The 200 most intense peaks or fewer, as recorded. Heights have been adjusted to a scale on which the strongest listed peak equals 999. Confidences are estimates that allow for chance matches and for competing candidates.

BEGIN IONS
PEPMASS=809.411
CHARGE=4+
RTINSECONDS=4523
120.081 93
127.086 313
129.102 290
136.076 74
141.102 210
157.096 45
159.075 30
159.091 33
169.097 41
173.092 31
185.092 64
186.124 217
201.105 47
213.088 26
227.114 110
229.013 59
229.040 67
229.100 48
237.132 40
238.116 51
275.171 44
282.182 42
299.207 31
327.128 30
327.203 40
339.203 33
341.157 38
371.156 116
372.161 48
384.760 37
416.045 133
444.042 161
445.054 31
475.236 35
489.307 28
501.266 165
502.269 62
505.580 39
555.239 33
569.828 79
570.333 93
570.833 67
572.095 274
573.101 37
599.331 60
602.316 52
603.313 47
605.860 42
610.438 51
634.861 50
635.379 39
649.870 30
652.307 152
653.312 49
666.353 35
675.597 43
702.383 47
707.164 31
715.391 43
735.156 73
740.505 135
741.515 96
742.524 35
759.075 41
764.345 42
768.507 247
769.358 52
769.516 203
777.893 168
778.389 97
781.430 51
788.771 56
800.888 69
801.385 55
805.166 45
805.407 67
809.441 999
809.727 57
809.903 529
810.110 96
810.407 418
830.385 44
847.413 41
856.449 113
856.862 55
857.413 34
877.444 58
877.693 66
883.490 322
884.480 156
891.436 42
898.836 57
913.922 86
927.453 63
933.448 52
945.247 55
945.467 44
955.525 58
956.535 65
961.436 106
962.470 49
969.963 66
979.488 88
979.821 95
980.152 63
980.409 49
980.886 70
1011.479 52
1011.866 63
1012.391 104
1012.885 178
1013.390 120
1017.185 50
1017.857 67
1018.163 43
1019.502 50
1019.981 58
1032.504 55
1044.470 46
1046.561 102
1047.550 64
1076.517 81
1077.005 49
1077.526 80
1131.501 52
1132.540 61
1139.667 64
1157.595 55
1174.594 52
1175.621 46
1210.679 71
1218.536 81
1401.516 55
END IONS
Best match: [Carbamidomethyl]-KLGVTANDVKNVIIWGNHSSTQYPDVNHA [tentative, 45%]; K[Carbamidomethyl]LGVTANDVKNVIIWGNHSSTQYPDVNHA [speculative, 20%]; KLGVTAND[Carbamidomethyl]VKNVIIWGNHSSTQYPDVNHA [speculative, 15%]
The site of the modification is ambiguous.
Ion assignments (top candidate):
- y2, 227.114
- y3, 341.157
- y6, 652.307
- y9, 1044.470
- y10, 1131.501
- y11, 1218.536
- y15²⁺, 856.862
- y17²⁺, 969.963
- y18²⁺, 1019.502
- y19²⁺, 1076.517
- y25³⁺, 927.453
- y27³⁺, 979.488
- y28³⁺, 1017.185
- b1, 186.124
- b2, 299.207
- b8, 856.449
- b9, 955.525
- b11²⁺, 599.331
- b15³⁺, 570.333
- b16²⁺, 883.490
- y17-NH3²⁺, 961.436
- b2-NH3, 282.182
- b2-H2O²⁺, 141.102
- b3-NH3, 339.203
- parent-NH3⁴⁺, 805.166
- internal-NVI, 327.203
- imm Y, 136.076
- imm W, 159.091
- y6 iso1, 653.312
- b9 iso1, 956.535
- y27³⁺ iso1, 979.821
- y27³⁺ iso2, 980.152

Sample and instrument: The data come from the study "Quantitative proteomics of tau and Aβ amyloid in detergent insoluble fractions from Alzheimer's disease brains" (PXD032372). The sample derives from Homo sapiens. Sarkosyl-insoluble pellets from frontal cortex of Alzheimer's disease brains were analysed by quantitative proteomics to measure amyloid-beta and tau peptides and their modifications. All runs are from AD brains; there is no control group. Enzymatic digestion was performed using Lys-N. Instrument: Orbitrap Eclipse, HCD.